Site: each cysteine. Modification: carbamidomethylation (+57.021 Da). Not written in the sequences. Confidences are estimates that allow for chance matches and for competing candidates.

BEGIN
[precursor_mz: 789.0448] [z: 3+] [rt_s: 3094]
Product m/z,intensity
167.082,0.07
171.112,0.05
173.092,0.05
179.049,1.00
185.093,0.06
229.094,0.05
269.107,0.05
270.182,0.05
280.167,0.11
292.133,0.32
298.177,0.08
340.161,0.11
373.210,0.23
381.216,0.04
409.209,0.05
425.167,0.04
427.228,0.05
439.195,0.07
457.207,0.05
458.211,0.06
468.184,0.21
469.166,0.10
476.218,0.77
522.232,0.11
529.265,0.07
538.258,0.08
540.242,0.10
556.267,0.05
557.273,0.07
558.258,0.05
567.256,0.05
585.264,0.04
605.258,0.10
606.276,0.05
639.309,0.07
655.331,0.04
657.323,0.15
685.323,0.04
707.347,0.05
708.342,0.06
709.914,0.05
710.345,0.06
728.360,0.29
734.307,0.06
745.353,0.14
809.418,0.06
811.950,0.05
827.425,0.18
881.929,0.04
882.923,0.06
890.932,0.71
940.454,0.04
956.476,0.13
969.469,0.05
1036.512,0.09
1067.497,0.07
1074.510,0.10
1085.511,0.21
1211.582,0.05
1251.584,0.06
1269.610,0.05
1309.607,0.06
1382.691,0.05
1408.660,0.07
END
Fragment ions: [(373.21, "y3 +PEK"), (745.35, "y7"), (1074.51, "y10 +SEL"), (1211.58, "y11 +H"), (890.93, "y17++"), (940.45, "y18++ +V"), (585.26, "b7"), (969.47, "y9-H2O"), (881.93, "y17-H2O++"), (468.18, "b6-H2O"), (469.17, "b6-NH3"), (567.26, "b7-H2O"), (173.09, "a2"), (557.27, "a7"), (229.09, "GGN internal"), (457.21, "PGSSQ internal")]
Assignment: EAGGNGVPGSSQLHSELPGSMPEK
Assignment confidence: 90%
PTMs: none; Mass error: +4.6 ppm

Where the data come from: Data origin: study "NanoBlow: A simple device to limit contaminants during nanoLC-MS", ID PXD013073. Species: Mus musculus. The sample: material: brain tryptic digest; dose: 100 ng peptide injected. Peptides were generated by digestion with trypsin. Precursors were fragmented using HCD; instrument: Q Exactive.